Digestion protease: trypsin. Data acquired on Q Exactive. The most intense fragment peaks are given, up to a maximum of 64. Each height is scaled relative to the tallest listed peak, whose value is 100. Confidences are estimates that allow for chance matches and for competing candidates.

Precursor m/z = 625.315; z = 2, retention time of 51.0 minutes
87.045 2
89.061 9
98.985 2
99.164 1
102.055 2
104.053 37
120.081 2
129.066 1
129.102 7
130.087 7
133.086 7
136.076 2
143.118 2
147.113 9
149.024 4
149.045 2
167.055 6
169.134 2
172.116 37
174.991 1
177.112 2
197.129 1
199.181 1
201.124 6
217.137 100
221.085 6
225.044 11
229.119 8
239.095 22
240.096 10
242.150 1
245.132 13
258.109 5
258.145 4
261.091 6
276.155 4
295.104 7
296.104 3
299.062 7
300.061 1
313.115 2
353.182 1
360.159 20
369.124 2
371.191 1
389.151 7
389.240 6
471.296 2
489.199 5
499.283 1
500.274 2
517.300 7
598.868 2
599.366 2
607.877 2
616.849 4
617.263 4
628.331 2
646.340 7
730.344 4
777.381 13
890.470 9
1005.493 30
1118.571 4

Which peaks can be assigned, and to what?
147.113: y1 +K
276.155: y2 +E
389.240: y3 +L
517.300: y4 +Q
646.340: y5 +E
777.381: y6 +M
890.470: y7 +L
1005.493: y8 +D
1118.571: y9 +I
245.132: b2 +MI
360.159: b3 +D
129.102: y1-H2O
130.087: y1-NH3
258.145: y2-H2O
499.283: y4-H2O
500.274: y4-NH3
628.331: y5-H2O
217.137: a2
201.124: int ID-CO
229.119: int ID
240.096: int EQ-H2O
242.150: int QL
258.109: int EQ
261.091: int ME
353.182: int EQL-H2O
371.191: int EQL
389.151: int MEQ
489.199: int DLME
102.055: imm(E)
104.053: imm(M)

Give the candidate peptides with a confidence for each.
- MIDLMEQLEK	99%

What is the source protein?
Unconventional myosin-Va (Myo5a, Q99104), residues 1410 to 1419.

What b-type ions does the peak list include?
b2 and b3.

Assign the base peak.
The peak at m/z 217.137 is assigned to a2, which represents the first 2 residues (MI), charge 1+, minus CO.